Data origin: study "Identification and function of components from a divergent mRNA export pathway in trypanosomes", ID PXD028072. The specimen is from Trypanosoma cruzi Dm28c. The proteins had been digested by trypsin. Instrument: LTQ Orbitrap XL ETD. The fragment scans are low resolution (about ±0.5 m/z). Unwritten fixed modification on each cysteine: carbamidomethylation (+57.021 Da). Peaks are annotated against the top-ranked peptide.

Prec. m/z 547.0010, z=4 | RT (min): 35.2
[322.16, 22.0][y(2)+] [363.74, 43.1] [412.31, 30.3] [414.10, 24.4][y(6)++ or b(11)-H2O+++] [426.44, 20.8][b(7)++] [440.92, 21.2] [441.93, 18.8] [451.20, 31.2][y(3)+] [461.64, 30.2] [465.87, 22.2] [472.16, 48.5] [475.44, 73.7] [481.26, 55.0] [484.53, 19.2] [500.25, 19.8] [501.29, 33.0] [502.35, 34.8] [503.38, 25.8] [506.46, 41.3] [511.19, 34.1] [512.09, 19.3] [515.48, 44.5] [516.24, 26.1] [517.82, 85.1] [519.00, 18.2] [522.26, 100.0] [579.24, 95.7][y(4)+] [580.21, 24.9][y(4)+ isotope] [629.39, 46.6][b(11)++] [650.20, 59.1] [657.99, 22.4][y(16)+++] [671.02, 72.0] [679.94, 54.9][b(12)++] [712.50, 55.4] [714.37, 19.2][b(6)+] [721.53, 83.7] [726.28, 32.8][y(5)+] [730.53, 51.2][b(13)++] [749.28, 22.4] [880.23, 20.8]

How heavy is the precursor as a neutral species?
2183.975 Da; that is (m/z − 1.00728) times 4.

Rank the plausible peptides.
VDRPVFHAGDYTTM[Oxidation]QEM[Oxidation]R (firm, 99%)

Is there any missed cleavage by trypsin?
None present.

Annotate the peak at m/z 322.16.
The ion observed at m/z 322.16 is y(2)+. It represents the last 2 residues (MR), charge 1+.

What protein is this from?
Trans-sialidase (ECC02_004753, A0A7J6Y6L6), residues 274 to 291; the same sequence is also encoded elsewhere (other genes: 7).

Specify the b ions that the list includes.
b6, b7, b11, b12 and b13.